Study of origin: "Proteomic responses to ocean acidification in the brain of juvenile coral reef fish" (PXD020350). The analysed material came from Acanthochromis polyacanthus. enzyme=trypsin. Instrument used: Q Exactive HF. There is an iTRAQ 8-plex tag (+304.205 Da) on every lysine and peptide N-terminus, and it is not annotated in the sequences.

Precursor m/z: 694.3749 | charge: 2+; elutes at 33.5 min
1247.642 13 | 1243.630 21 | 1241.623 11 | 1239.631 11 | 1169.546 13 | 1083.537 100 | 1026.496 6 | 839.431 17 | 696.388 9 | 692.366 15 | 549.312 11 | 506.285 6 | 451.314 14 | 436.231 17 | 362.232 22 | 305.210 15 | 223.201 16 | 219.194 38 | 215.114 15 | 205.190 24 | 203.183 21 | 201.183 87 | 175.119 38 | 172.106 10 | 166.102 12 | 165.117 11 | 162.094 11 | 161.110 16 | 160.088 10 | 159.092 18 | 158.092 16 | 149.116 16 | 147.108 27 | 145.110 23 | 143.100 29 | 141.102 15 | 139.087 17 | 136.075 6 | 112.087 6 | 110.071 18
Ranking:
* GGSWFLGFGR (0.99)
Molecular formula: C59[13C]7H94N17[15N]O15
Theoretical neutral mass: 1386.7351 Da
Neutral mass: 1386.735 Da
Order not fixed by the main ion series: G2-S3, G7-G9
Assigned peaks: 112.087 is imm. R-NH3, 158.092 is y1-NH3, 159.092 is imm. W, 175.119 is y1, 215.114 is y2-NH3, 305.210 is cleaved tag, 362.232 is b1, 436.231 is y4, 506.285 is b3, 549.312 is y5, 692.366 is b4, 696.388 is y6, 839.431 is b5, 1026.496 is y9